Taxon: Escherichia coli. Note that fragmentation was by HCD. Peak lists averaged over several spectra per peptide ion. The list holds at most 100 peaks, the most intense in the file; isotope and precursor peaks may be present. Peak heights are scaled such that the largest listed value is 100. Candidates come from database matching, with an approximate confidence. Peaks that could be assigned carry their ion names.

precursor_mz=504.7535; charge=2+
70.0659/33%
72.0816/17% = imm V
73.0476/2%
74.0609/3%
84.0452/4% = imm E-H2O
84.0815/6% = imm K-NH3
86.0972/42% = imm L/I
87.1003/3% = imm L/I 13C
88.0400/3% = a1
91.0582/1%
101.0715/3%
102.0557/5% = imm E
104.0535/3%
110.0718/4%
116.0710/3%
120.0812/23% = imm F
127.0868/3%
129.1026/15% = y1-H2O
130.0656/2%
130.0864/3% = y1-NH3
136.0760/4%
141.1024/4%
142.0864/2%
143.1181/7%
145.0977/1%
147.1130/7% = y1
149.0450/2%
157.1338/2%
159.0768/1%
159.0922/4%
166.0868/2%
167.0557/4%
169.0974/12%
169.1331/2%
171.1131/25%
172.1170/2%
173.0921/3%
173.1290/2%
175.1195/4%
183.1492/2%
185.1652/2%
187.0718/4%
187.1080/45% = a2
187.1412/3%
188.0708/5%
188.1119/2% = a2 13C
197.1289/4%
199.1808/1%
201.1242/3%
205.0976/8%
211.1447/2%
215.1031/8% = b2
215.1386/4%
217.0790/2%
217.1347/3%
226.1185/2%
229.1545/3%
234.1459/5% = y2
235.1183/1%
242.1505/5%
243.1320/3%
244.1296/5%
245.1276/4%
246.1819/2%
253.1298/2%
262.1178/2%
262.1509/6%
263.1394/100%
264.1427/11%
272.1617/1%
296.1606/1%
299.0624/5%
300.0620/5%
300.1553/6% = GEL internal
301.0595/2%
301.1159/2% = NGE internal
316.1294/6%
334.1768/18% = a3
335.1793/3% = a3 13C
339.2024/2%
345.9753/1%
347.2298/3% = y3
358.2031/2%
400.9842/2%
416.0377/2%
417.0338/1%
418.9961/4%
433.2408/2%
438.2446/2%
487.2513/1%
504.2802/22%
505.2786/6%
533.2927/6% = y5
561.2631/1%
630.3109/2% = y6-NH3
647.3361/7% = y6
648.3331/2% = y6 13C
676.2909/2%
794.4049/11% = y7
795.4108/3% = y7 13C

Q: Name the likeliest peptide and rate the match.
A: DVFNGELSK
Confidence: confident, 99%
Alternative assignments: none found